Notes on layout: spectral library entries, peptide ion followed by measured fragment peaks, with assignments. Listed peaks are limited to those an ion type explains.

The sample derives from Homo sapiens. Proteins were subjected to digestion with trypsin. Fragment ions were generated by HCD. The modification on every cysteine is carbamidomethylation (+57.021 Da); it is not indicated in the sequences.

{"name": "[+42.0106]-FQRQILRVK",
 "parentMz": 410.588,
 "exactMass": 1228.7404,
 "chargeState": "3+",
 "mass_to_charge": [120.081,129.102,130.087,147.113,162.091,301.656,402.283,404.586,404.913,448.295,456.809,492.794,512.324,515.366,520.838,602.304,628.456],
 "intensity": [11.41,6.45,4.33,9.68,86.23,10.08,8.91,9.85,32.13,10.64,28.64,5.04,45.61,25.15,100.00,10.69,4.82],
 "ion": ["imm F","y1-H2O","y1-NH3","y1","a1","b4^2","y3","precursor-H2O^3","precursor-NH3^3","y7-NH3^2","y7^2","b7^2","y8-NH3^2","y4","y8^2","b4","y5"]}
Probability correct: 0.99

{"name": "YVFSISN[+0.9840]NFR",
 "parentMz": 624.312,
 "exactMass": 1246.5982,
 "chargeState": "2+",
 "mass_to_charge": [120.082,136.077,175.120,235.146,263.141,322.190,436.234,551.261,638.296,751.382,838.416,985.486],
 "intensity": [27.10,80.78,11.71,100.00,39.08,6.31,16.46,5.09,26.65,9.97,13.94,13.69],
 "ion": ["imm F","imm Y","y1","a2","b2","y2","y3","y4","y5","y6","y7","y8"]}
Probability correct: 0.98

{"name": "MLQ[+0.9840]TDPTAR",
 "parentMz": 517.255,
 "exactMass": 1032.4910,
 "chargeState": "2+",
 "mass_to_charge": [175.119,217.137,222.632,245.132,347.204,374.174,426.247,427.234,442.726,444.257,559.284,660.331,771.364,789.374,902.460],
 "intensity": [5.72,98.44,4.12,26.51,1.93,5.91,2.78,3.67,1.81,100.00,10.06,34.96,12.67,77.59,18.27],
 "ion": ["y1","a2","y4^2","b2","y3","b3","y4-H2O","y4-NH3","y8-H2O^2","y4","y5","y6","y7-H2O","y7","y8"]}
Probability correct: 0.99

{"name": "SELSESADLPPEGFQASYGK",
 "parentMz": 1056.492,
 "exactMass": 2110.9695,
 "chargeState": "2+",
 "mass_to_charge": [204.133,217.082,304.113,312.154,330.165,367.197,399.188,417.195,454.230,525.271,528.237,653.325,656.304,686.303,801.327,819.334,857.420,914.406,932.416,1083.515,1162.551,1180.563,1293.655,1408.687,1566.746],
 "intensity": [1.94,9.03,2.13,2.49,6.93,1.71,1.75,2.77,2.06,2.25,2.11,2.15,2.19,1.99,6.02,9.16,2.42,6.77,4.64,9.88,4.68,100.00,6.31,4.69,2.26],
 "ion": ["y2","b2","internal SES","b3-H2O","b3","y3","b4-H2O","b4","y4","y5","b5-H2O","y6","internal PPEGFQ","b7-H2O","b8-H2O","b8","y8","b9-H2O","b9","y10","y11-H2O","y11","y12","y13","y15"]}
Probability correct: 0.99

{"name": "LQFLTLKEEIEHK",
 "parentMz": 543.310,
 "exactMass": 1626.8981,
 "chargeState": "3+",
 "mass_to_charge": [110.072,120.082,129.103,147.114,187.145,215.140,225.125,233.166,242.152,261.162,266.163,284.174,344.199,362.210,389.222,563.813,620.360,684.882,685.382,693.892,749.407,757.921,766.382,784.391,912.491,1126.628],
 "intensity": [25.29,23.66,32.69,18.75,13.11,6.38,25.20,24.27,65.58,16.67,14.89,33.30,16.09,12.67,13.05,30.98,27.17,27.81,32.54,100.00,44.75,21.29,14.07,22.99,24.85,13.43],
 "ion": ["imm H","imm F","y1-H2O","y1","internal LT-CO","internal LT","b2-NH3","internal FL-CO","b2","internal FL","y2-H2O","y2","internal FLT-H2O","internal FLT","b3","y9^2","y10^2","y11-H2O^2","y11-NH3^2","y11^2","y12-NH3^2","y12^2","y6-H2O","y6","y7","y9"]}
Probability correct: 0.99